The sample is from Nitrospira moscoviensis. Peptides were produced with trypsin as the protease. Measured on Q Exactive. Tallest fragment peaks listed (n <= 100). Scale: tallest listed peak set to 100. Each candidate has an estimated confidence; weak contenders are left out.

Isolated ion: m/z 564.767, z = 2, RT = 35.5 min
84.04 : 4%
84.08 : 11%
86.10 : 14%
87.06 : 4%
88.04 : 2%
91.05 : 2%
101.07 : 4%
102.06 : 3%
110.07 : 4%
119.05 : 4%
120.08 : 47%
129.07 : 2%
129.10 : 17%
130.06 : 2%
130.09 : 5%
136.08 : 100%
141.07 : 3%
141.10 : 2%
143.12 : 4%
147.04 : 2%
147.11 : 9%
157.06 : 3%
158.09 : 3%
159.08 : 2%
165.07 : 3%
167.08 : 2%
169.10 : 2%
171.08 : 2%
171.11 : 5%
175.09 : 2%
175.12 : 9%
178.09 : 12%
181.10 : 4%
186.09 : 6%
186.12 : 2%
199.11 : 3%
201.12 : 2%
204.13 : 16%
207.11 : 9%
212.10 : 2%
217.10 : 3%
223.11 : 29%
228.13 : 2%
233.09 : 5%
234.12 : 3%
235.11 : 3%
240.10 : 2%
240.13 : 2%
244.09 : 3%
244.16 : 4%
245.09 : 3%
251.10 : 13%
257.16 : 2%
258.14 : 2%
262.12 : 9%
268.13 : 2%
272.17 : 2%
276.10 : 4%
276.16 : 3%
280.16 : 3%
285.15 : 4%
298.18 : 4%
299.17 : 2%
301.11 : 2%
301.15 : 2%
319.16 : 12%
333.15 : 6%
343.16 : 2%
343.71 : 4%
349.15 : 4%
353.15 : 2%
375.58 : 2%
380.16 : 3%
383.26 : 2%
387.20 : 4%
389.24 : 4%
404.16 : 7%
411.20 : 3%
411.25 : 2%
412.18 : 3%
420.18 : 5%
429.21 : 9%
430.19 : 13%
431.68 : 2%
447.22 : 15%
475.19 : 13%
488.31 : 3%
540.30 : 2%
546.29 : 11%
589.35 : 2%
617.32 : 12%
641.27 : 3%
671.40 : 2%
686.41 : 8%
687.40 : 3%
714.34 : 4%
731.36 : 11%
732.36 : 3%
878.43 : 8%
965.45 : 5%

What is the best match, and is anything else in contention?
YSFNAVQDGK
Certainty: 0.99

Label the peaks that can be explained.
84.04 immonium Q-NH3; 84.08 immonium K-NH3; 87.06 immonium N; 88.04 immonium D; 101.07 immonium Q; 120.08 immonium F; 129.10 y1-H2O; 130.09 y1-NH3; 136.08 immonium Y; 143.12 internal AV-CO; 147.11 y1; 158.09 internal NA-CO; 171.11 internal AV; 186.09 internal NA; 186.12 y2-H2O; 204.13 y2; 207.11 internal SF-CO; 217.10 internal SF-H2O; 223.11 a2; 228.13 internal VQ; 233.09 b2-H2O; 234.12 internal FN-CO; 235.11 internal SF; 244.09 internal QD; 251.10 b2; 262.12 internal FN; 285.15 internal NAV; 301.11 internal QDG; 301.15 y3-H2O; 319.16 y3; 333.15 internal FNA; 343.16 internal VQD; 349.15 internal SFN; 380.16 b3-H2O; 420.18 internal SFNA; 429.21 y4-H2O; 430.19 y4-NH3; 447.22 y4; 546.29 y5; 617.32 y6; 714.34 y7-NH3; 731.36 y7; 878.43 y8

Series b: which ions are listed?
b2.

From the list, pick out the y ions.
y1, y2, y3, y4, y5, y6, y7 and y8.